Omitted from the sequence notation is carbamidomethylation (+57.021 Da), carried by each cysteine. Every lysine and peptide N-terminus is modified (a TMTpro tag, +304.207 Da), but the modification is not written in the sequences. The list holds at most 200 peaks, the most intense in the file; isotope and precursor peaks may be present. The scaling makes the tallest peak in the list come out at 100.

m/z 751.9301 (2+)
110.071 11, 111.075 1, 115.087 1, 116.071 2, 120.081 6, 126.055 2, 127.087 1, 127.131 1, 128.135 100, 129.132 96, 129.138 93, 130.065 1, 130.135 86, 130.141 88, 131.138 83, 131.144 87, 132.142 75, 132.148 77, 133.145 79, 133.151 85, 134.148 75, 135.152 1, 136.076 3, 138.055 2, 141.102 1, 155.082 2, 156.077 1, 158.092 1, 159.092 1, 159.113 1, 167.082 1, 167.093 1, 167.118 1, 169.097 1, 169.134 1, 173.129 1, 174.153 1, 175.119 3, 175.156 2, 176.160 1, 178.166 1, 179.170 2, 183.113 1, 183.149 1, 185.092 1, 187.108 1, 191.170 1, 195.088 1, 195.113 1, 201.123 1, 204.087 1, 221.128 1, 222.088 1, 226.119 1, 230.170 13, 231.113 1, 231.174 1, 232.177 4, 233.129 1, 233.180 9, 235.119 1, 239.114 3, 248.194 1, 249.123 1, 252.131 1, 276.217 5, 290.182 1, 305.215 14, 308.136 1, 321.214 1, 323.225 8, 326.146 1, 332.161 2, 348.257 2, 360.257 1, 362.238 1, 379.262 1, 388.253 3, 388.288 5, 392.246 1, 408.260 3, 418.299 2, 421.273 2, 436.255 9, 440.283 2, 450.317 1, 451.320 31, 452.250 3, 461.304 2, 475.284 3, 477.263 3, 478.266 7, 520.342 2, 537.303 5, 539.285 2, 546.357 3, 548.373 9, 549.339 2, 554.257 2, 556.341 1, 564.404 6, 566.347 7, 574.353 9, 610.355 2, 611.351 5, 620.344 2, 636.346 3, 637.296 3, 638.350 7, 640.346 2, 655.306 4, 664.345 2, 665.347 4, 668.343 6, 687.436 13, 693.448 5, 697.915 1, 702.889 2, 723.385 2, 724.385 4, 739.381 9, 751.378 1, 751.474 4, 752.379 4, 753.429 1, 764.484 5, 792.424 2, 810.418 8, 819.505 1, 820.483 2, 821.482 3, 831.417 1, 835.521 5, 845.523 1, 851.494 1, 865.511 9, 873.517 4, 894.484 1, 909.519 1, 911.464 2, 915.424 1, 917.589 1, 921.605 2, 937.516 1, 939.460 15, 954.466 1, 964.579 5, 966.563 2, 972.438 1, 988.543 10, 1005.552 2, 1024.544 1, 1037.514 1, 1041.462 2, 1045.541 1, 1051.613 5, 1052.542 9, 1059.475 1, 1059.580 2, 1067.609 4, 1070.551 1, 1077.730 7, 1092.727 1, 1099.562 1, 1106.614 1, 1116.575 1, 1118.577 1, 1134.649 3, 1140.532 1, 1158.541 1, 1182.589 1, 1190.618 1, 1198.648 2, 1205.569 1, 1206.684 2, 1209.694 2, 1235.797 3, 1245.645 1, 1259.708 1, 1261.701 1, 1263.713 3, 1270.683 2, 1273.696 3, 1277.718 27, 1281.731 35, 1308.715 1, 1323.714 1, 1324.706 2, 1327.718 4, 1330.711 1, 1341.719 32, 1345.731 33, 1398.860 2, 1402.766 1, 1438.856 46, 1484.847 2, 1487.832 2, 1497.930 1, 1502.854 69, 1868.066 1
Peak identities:
reporter 127.13
reporter 128.14
reporter 129.13
reporter 129.14
reporter 130.14
reporter 130.14
reporter 131.14
reporter 131.14
reporter 132.14
reporter 132.15
reporter 133.15
reporter 133.15
reporter 134.15
reporter 135.15
W immonium 159.09
tag ion 305.22
y(1)+ 451.32
b(1)+ 452.25
b(2)-CH4SO+ 475.28
b(2)+ 539.29
y(2)+ 566.35
b(3)-CH4SO+ 574.35
a(3)+ 610.36
b(3)-H2O+ 620.34
b(3)+ 638.35
b(4)-CH4SO+ 687.44
y(4)+ 865.51
b(5)-CH4SO+ 873.52
a(5)+ 909.52
b(5)+ 937.52
y(5)+ 964.58
b(6)-CH4SO+ 988.54
a(6)+ 1024.54
y(6)+ 1051.61
b(6)+ 1052.54
prec+ 1502.85
Leading candidate: M[+15.9949]SVIWDK
Probability: 0.90
Mods: oxidation on M1
Elemental formula: C56[13C]14H113N11[15N]4O18S
Precursor error: -0.2 ppm
Bonds covered: 5 of 6
Order taken from the database: I4-W5

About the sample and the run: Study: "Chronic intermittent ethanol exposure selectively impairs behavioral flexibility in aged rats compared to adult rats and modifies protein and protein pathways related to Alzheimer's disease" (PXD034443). Sample organism: Rattus norvegicus. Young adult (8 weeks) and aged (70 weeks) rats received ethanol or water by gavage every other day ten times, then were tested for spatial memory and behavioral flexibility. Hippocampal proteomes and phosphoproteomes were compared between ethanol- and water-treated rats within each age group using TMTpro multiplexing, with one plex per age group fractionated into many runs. The sample: material: hippocampus; time: aged (70 weeks old at start); tmt mix: ethanol gavage and water gavage rats; fraction: 9. The enzyme used for digestion was trypsin. Mass spectrometer used: Q Exactive HF.